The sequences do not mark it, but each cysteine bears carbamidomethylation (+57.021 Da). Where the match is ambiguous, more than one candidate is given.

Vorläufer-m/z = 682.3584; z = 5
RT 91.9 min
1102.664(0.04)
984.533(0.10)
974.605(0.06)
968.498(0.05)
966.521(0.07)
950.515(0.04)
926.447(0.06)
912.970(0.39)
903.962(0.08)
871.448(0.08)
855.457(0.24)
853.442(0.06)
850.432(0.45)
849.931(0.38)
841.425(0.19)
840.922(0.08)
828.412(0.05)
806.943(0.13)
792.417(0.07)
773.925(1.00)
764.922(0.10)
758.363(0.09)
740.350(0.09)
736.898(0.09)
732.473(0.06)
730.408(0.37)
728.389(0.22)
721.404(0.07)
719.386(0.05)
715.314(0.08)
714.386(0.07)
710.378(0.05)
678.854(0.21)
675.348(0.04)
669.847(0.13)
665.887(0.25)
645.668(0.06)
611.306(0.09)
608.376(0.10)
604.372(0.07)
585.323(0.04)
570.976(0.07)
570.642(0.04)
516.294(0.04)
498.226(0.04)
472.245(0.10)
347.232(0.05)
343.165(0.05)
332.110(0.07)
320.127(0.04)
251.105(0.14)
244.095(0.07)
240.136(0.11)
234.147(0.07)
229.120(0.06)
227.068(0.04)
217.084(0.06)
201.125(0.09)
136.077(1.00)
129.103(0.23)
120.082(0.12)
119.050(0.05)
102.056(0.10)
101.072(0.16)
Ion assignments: 773.925: y13^2 | 136.077: Imm-Y | 850.432: b14^2 iso1 | 912.970: y15^2 | 849.931: b14^2 | 730.408: y12^2 | 665.887: y11^2 | 855.457: y14^2 | 129.103: y1-H2O | 728.389: b12^2 | 678.854: b11^2 | 841.425: b14-NH3^2 | 101.072: Imm-Q | 251.105: internal YS | 669.847: b11-H2O^2 | 240.136: b2-H2O | 608.376: y10^2 | 102.056: a1 | 764.922: y13-H2O^2 | 984.533: b8 | 472.245: internal KEDV | 201.125: internal LS | 758.363: b6 | 611.306: b5-H2O | 740.350: b6-H2O | 871.448: b7 | 903.962: y15-H2O^2 | 840.922: b14-H2O^2 | 244.095: internal QD | 792.417: b13^2 | 332.110: internal SED | 721.404: y12-H2O^2 | 234.147: y2 | 570.976: y14^3 iso1 | 604.372: y5 | 966.521: b8-H2O | 853.442: b7-H2O | 732.473: y6 | 229.120: internal DL | 217.084: internal SE | 974.605: y8 | 968.498: y16-NH3^2 | 719.386: b12-H2O^2 | 343.165: internal DVQ | 347.232: y3 | 570.642: y14^3 | 1102.664: y9 | 498.226: b4-H2O
Peptide call: EKEELELLKEDVQDYSEDLQEIKKELSK (very strong, 99%)
Mods: none
Chemical formula: C148H243N35O56
Calculated mass: 3406.7243 Da
Mass error: +9.2 ppm
Bond coverage: 17 of 27
Source protein: Mitochondrial proton/calcium exchanger protein (LETM1, O95202)
Order taken from the database: E1-E6, K9-D11, E21-I22, K24-E25, S27-K28

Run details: Sample source (organism): Homo sapiens. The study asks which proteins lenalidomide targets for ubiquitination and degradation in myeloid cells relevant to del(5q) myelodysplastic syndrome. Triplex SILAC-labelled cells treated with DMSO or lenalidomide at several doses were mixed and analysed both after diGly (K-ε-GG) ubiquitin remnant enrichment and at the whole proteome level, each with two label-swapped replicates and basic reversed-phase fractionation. Protease used: trypsin. For these spectra the fragmentation method was HCD.